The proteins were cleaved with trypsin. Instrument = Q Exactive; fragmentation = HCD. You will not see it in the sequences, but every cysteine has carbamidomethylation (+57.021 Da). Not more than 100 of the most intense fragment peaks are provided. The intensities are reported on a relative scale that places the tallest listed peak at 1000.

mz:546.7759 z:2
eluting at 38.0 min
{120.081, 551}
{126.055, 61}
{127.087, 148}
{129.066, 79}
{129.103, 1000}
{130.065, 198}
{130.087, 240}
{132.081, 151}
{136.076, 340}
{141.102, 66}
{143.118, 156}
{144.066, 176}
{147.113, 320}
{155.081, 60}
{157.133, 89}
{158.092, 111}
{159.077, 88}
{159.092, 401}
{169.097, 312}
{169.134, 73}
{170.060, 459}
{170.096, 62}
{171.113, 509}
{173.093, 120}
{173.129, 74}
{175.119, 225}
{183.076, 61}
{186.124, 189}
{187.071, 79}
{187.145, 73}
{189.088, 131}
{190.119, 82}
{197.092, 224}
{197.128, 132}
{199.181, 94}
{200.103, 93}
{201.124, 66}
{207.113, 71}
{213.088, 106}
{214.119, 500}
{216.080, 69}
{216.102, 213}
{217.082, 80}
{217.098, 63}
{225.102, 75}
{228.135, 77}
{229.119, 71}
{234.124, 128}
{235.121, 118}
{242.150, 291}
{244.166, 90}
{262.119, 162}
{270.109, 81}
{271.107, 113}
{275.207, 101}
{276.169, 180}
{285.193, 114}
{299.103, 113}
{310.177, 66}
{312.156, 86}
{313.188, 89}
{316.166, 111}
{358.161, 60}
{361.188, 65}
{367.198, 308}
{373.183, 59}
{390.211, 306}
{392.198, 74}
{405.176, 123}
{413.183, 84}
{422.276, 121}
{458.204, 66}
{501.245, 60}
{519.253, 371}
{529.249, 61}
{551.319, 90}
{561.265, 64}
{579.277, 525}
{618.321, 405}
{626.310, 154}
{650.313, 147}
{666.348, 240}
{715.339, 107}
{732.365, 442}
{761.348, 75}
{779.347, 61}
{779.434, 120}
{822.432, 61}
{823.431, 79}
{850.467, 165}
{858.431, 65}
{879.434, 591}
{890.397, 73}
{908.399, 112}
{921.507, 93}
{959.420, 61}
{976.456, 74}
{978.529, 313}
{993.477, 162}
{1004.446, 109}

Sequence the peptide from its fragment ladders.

The precursor has m/z 546.7759 and charge 2+, which gives a neutral mass of 1091.537 Da.

y series, C-terminal end first, starting from the mass of water plus a proton (19.018):
y1 175.119: +156.101 = R
y2 276.169: +101.050 = T
y3 390.211: +114.042 = N
y4 519.253: +129.042 = E
y5 618.321: +99.068 = V
y6 732.365: +114.044 = N
y7 879.434: +147.069 = F
y8 993.477: +114.043 = N
MH+ - last y ion: 99.07 = V

In the b series, reading runs from the N-terminus and begins at a proton (1.007):
b2 214.119: +213.112 = a gap (could be G + R, or N + V, in either order)
b3 361.188: +147.069 = F

The matched peptide reads VNFNVENTR and has a calculated mass of 1091.536 Da.

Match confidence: 0.99
Matched peaks: {"y_7": 879.434, "F immonium": 120.081, "b_2": 214.119, "y_6": 732.365, "y_5": 618.321, "y_4": 519.253, "y_3": 390.211, "y_1": 175.119, "b_2-NH3": 197.092, "a_2": 186.124, "y_2": 276.169, "y_8": 993.477, "y_1-NH3": 158.092, "y_6-NH3": 715.339, "y_8-NH3": 976.456, "b_4-NH3": 458.204, "b_3": 361.188, "y_4-H2O": 501.245, "y_3-NH3": 373.183}